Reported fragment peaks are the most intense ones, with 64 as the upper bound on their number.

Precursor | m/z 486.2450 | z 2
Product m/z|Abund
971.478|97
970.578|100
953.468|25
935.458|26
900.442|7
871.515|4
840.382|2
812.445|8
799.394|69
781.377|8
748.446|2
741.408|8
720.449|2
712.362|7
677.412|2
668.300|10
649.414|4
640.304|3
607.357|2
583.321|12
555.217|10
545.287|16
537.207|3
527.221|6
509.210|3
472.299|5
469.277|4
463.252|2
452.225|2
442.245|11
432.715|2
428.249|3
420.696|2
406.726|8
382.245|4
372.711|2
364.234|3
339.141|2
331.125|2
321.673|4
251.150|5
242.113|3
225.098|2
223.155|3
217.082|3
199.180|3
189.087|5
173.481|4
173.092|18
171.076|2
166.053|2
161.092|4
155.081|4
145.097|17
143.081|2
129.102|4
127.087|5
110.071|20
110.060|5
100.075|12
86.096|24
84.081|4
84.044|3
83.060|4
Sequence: ATSENSHLL (prob. 99%)
Modified residues: none | Calculated mass: 970.4720 Da | Mass error: +3.6 ppm | Backbone bonds with an ion: 7 of 8 | Organism: Homo sapiens | Order not fixed by the main ion series: H7-L8
Ion assignments: 84.044 [immonium E-H2O] | 86.096 [immonium L/I] | 110.071 [immonium H] | 145.097 [a2] | 155.081 [b2-H2O] | 173.092 [b2] | 242.113 [b3-H2O] | 331.125 [int(SEN)] | 339.141 [int(NSH)] | 364.234 [y3-H2O] | 382.245 [y3] | 420.696 [b8++] | 452.225 [int(NSHL)] | 469.277 [y4] | 583.321 [y5] | 712.362 [y6] | 781.377 [y7-H2O] | 799.394 [y7] | 840.382 [b8] | 900.442 [y8] | 971.478 [precursor]
Likely also present: RM(+15.99)AAVPVAAA, 2+, precursor 486.77. Ions: 161.092 [y2] | 428.249 [y5] | 545.287 [b5] | 741.408 [b7] | 812.445 [b8]

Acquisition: The biological source of the sample is Homo sapiens. Sample details: run type: fraction series; strain: SK-N-MC expressing HLA-A*02:01; material: cells; health: Ewing sarcoma; treatment: untreated; extract: HLA class I peptides (bb7.2 immunoprecipitation); fraction: 4. The peptides were analyzed without enzymatic digestion. Spectra from Orbitrap Fusion.